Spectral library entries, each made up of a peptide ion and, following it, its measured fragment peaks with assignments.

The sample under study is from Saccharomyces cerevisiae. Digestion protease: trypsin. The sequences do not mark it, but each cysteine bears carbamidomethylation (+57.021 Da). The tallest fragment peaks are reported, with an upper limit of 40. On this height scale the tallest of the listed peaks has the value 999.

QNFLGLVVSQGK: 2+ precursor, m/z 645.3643
120.080 / 731 [imm F]
129.102 / 371 [y1-H2O]
130.086 / 306 [y1-NH3]
136.075 / 366
143.118 / 179
147.113 / 346 [y1]
159.091 / 199
181.060 / 169
198.087 / 329 [int SQ-H2O]
204.134 / 347 [y2]
216.096 / 195 [int SQ]
225.099 / 325 [b2-H2O]
226.082 / 373 [b2-NH3]
243.108 / 530 [b2]
345.155 / 270
361.151 / 180
372.166 / 337 [b3-H2O]
373.151 / 422 [b3-NH3]
384.191 / 181
390.174 / 321 [b3]
419.224 / 825 [y4]
482.260 / 176
486.235 / 204 [b4-NH3]
518.294 / 651 [y5]
529.710 / 192
543.256 / 198 [b5-NH3]
549.055 / 171
617.361 / 543 [y6]
628.348 / 243
633.316 / 316
636.360 / 222 [p-H2O++]
636.859 / 321 [p-H2O++ iso1]
719.902 / 173
730.445 / 210 [y7]
738.766 / 164
754.416 / 247 [b7-H2O]
787.468 / 999 [y8]
886.713 / 172
900.556 / 369 [y9]
1047.589 / 219
Posterior probability: 99%